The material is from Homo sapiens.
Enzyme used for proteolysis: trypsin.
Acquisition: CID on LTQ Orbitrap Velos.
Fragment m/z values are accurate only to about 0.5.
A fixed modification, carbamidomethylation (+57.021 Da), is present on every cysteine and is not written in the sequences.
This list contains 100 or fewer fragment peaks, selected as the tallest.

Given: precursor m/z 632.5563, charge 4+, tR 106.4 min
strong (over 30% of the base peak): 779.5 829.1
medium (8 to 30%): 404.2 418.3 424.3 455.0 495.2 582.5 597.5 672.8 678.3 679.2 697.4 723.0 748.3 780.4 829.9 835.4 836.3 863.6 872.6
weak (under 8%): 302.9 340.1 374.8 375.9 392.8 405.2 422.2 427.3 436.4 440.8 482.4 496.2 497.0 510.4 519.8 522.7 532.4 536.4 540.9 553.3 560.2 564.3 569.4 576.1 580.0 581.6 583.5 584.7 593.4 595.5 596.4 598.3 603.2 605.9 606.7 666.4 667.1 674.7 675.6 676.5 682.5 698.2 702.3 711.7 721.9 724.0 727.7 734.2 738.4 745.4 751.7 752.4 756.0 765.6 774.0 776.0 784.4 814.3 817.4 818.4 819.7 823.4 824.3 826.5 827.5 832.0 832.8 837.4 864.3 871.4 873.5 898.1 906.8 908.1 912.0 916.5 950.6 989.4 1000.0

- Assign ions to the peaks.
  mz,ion
424.3,y3
495.2,y4
496.2,y4 iso1
679.2,y6-H2O
697.4,y6
698.2,y6 iso1
723.0,b11^2+
779.5,b12^2+
784.4,y7
829.1,b13^2+
863.6,b14-H2O^2+
871.4,y8
872.6,b14^2+

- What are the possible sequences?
  #1 FYDQLNHHIFELVSSSDANER(+6.02)	very high, 99%

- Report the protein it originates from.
  Serine/threonine-protein kinase mTOR (MTOR, P42345), residues 63 to 83.

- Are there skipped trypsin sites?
  Count: 0.

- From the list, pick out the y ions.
  y3, y4, y6, y7 and y8.

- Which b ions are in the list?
  b11, b12, b13 and b14.